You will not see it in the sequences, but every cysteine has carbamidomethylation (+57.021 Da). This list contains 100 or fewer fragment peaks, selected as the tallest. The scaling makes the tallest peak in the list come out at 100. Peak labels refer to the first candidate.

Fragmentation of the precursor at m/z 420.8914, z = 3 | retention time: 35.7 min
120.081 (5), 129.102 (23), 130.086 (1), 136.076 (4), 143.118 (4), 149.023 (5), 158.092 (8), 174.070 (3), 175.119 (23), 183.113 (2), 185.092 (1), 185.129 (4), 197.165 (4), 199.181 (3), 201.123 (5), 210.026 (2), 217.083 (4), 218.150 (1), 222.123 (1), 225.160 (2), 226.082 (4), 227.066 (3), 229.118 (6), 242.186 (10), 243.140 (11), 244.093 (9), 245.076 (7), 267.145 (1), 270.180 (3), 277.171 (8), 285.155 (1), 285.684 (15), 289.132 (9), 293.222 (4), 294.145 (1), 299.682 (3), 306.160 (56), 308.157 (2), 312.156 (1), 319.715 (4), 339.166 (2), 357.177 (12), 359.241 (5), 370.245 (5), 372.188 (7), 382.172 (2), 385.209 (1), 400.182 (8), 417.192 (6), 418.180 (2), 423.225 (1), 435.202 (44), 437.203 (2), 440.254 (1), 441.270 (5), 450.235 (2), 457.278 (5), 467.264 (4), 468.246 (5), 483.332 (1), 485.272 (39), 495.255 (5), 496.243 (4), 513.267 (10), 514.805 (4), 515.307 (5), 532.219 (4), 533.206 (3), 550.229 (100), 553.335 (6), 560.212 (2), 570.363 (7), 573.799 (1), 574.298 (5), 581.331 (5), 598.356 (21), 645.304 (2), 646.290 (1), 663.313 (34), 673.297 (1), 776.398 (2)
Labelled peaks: 550.229 [y4+]; 306.160 [y2+]; 435.202 [y3+]; 485.272 [b4+]; 663.313 [y5+]; 175.119 [y1+]; 598.356 [b5+]; 357.177 [internal-QDI]; 243.140 [b4++]; 242.186 [b2+]; 244.093 [internal-QD]; 289.132 [y2-NH3+]; 158.092 [y1-NH3+]; 372.188 [internal-KQD]; 245.076 [internal-DE]; 570.363 [a5+]; 229.118 [internal-DI]; 417.192 [y3-H2O+]; 468.246 [b4-NH3+]; 201.123 [internal-DI-CO]; 457.278 [a4+]; 581.331 [b5-NH3+]; 574.298 [y9++]; 370.245 [b3+]; 532.219 [y4-H2O+]; 467.264 [b4-H2O+]; 217.083 [internal-DE-CO]; 533.206 [y4-NH3+]; 299.682 [b5++]; 227.066 [internal-DE-H2O]; 418.180 [y3-NH3+]; 645.304 [y5-H2O+]; 776.398 [y6+]; 225.160 [b2-NH3+]; 646.290 [y5-NH3+]
Top candidate: LKQDILDEMR
Conf.: near certain
Other contenders: none
Calculated monoisotopic mass: 1259.6544 Da | Bonds covered: 9 of 9 | From protein: Protein enabled homolog (ENAH, Q8N8S7) | Organism: Homo sapiens

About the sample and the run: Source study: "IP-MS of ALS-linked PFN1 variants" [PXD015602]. Sample source (organism): Homo sapiens. The sample: extract: immunoprecipitation of PFN1; genotype: wild-type PFN1. Digest: trypsin. Instrument: Q Exactive; fragmentation: HCD.